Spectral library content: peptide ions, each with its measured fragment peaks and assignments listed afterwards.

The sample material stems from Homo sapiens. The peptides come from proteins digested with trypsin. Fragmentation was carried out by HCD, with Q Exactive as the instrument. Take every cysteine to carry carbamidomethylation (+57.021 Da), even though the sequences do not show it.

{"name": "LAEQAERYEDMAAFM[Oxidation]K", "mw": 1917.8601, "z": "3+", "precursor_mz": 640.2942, "ions": [[157.1335,999,"a2"],[185.1284,838,"b2"],[835.8766,647,"y14-CH4SO++"],[871.3960,581,"y15-CH4SO++"],[294.1477,435,"y2"],[867.8765,405,"y14++"],[903.3918,350,"y15++"],[707.3258,343,"y12-CH4SO++"],[230.1497,322,"y2-CH4SO"],[750.3705,309],[739.3234,296,"y12++"],[441.2159,293,"y3"],[1294.5360,261],[147.1127,257,"y1"],[512.2559,256,"y4"],[377.2176,254,"y3-CH4SO"],[771.3548,248],[583.2929,222,"y5"],[803.3375,221],[714.3278,218,"y6"],[1021.4153,218],[201.0869,209],[824.4004,205],[240.0975,204],[650.3340,201,"y6-CH4SO"],[803.8546,197],[448.2556,185,"y4-CH4SO"],[175.1189,177],[1092.4570,175],[519.2945,159,"y5-CH4SO"],[749.8691,157],[874.4663,148],[1205.5404,147,"b10"],[258.1077,142],[762.8448,142],[136.0756,142,"imm. Y"],[171.0763,139],[173.1283,136],[765.3550,135,"y7-CH4SO"],[1365.5779,135],[288.2032,133],[674.3854,132],[794.8417,131,"y13-NH3++"],[1003.4208,129],[826.8722,127],[1441.6057,125],[314.1703,124,"b3"],[1223.5002,123],[845.9177,121],[703.8069,118,"y11++"],[823.3955,115],[647.7706,115],[143.1179,115],[749.3640,114],[173.0922,114],[429.2820,109],[829.3525,109,"y7"],[764.3184,107],[1260.6046,105],[1512.6460,103],[1074.5420,102],[212.1389,101],[892.3719,100],[797.9062,100]]}
Confidence in the match: very high, 99%